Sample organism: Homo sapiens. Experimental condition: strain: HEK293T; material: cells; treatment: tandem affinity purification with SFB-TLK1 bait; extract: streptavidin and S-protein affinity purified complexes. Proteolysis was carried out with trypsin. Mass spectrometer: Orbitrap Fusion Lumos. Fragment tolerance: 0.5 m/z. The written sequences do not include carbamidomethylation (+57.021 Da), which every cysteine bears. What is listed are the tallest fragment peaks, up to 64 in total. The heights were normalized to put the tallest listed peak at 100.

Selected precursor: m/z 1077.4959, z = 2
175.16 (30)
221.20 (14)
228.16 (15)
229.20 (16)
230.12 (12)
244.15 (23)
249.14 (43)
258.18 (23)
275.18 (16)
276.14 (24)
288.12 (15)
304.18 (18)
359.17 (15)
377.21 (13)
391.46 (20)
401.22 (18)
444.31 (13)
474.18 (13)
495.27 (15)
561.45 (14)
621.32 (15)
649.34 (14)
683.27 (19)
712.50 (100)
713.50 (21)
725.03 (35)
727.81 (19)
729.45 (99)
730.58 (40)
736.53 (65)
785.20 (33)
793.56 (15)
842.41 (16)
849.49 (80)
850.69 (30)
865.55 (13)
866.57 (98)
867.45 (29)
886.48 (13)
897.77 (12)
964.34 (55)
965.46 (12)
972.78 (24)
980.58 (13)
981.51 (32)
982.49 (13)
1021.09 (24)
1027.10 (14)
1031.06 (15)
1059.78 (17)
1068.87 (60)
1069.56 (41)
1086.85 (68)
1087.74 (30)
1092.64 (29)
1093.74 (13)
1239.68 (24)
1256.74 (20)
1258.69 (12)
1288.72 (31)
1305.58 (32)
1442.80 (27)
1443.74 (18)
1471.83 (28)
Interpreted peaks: -
Candidate sequences: none found
Neutral mass: 2152.977 Da